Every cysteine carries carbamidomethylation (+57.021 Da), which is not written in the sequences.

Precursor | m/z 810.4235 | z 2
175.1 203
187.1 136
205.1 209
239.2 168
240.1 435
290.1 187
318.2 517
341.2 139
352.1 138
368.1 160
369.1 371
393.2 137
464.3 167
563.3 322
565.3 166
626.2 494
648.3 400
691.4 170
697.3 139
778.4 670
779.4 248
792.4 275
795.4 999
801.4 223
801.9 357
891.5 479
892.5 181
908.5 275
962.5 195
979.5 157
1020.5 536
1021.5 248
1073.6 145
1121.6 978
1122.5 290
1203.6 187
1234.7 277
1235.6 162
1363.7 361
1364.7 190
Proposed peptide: QQELTEISQVAFAR
Posterior probability: 0.99
Formula: C70H114N20O24 | Calculated mass: 1618.8315 Da | Intensity explained: 59% | Bond coverage: 11 of 13 | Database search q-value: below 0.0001 | From protein: Taurine dioxygenase (Tery_3110, Q10ZT1) | Protein's organism: Trichodesmium erythraeum | Residues the ladder does not order: F12-A13
Fragment assignments:
- y1, 175.1
- y3, 393.2
- y4, 464.3
- y5, 563.3
- y6, 691.4
- y7, 778.4
- y8, 891.5
- y9, 1020.5
- y10, 1121.6
- y11, 1234.7
- y12, 1363.7
- b2-H2O, 239.2
- b2-NH3, 240.1
- b3-H2O, 368.1
- b3-NH3, 369.1
- parent-H2O(2+), 801.9
- y7 13C, 779.4
- y8 13C, 892.5
- y9 13C, 1021.5
- y10 13C, 1122.5
- y11 13C, 1235.6
- y12 13C, 1364.7

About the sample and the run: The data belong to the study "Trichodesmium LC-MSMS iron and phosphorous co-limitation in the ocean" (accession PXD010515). The sample originates from Trichodesmium erythraeum IMS101. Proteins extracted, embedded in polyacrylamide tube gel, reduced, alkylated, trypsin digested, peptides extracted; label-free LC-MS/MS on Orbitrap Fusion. Sample conditions: strain: IMS101. The proteins had been digested by trypsin. Source instrument: Orbitrap Fusion. MS2 resolution: low (0.5 m/z tolerance).